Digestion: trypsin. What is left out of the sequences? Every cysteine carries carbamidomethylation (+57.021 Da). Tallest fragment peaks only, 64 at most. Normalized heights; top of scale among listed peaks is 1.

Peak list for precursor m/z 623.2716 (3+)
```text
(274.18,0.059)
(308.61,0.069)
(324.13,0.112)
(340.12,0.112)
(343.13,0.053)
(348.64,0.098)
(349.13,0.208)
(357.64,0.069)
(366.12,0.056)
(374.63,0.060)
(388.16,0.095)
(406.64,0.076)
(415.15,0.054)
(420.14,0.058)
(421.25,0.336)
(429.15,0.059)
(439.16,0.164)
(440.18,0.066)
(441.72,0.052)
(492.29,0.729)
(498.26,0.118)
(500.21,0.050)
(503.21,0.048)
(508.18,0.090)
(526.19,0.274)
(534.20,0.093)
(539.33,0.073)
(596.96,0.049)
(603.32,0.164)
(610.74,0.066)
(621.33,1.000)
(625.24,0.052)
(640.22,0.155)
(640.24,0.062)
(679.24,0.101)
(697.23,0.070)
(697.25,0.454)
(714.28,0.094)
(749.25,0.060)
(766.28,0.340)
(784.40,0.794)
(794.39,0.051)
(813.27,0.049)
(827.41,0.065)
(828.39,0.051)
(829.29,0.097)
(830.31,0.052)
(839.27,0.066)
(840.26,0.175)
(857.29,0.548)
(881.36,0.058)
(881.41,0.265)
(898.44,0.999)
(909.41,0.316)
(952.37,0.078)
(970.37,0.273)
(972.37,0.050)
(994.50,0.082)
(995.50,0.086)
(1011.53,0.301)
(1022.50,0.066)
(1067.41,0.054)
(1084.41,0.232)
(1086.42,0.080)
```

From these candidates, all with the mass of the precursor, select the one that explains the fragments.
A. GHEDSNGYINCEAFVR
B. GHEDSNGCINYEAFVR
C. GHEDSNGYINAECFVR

Answer: B (GHEDSNGCINYEAFVR).

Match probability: 0.98
Interpreted peaks:
274.18 y2
324.13 b3
340.12 b7-H2O^2
349.13 b7^2
420.14 b8-H2O^2
421.25 y3
429.15 b8^2
439.16 b4
492.29 y4
508.18 b5-H2O
526.19 b5
534.20 b10-NH3^2
603.32 y5-H2O
621.33 y5
640.22 b6
679.24 b7-H2O
697.25 b7
784.40 y6
829.29 a8
839.27 b8-H2O
840.26 b8-NH3
857.29 b8
881.41 y7-NH3
898.44 y7
952.37 b9-H2O
970.37 b9
994.50 y8-NH3
995.50 y8-NH3 iso1
1011.53 y8
1084.41 b10